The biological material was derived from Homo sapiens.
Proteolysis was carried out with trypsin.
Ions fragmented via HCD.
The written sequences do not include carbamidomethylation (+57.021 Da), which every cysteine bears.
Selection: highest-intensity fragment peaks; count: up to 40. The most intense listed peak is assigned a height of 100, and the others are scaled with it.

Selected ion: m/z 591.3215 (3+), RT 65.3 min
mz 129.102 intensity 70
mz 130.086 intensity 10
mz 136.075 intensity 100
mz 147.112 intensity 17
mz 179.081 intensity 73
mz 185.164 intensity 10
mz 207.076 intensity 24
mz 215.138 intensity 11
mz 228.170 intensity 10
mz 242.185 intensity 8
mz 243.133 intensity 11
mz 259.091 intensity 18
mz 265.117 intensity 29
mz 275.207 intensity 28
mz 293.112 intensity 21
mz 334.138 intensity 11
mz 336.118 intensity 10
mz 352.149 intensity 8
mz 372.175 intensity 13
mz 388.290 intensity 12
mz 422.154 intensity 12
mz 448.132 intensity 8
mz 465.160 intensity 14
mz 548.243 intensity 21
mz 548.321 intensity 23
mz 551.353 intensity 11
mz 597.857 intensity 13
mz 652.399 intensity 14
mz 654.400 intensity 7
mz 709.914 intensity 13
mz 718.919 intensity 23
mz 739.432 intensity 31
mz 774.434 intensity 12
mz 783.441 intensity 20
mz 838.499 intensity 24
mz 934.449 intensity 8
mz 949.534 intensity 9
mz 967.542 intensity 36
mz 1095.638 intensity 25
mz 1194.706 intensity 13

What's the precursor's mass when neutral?
Neutral mass: 1770.943 Da; formula: (m/z − 1.00728) × 3.

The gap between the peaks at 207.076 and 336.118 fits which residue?
The interval measures 129.042 and matches glutamate (E), residue mass 129.043.

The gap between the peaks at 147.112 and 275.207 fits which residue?
The peaks are 128.095 apart, matching lysine (K) with residue mass 128.095.

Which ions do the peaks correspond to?
147.11,y1 +K
275.21,y2 +K
388.29,y3 +I
551.35,y4 +Y
652.40,y5 +T
739.43,y6 +S
838.50,y7 +V
967.54,y8 +E
1095.64,y9 +K
548.32,y9++
1194.71,y10 +V
597.86,y10++
654.40,y11++ +I
718.92,y12++ +E
783.44,y13++ +E
207.08,b1 +(carb)-Y
336.12,b2 +E
465.16,b3 +E
934.45,b7
129.10,y1-H2O
130.09,y1-NH3
949.53,y8-H2O
709.91,y12-H2O++
774.43,y13-H2O++
179.08,a1
215.14,int EI-CO
228.17,int VK
242.19,int IK
243.13,int EI
259.09,int EE
265.12,int TY
334.14,int STY-H2O
352.15,int STY
372.18,int EEI
136.08,immonium Y

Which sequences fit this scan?
(carb)-YEEIVKEVSTYIKK (0.99)

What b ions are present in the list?
b1, b2, b3 and b7.

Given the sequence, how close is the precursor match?
We calculate m/z 591.3207, so the error is +1.3 ppm.

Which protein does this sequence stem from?
Elongation factor 1-alpha 1 (EEF1A1, P68104), residues 167 to 180 (shared; other genes: 1).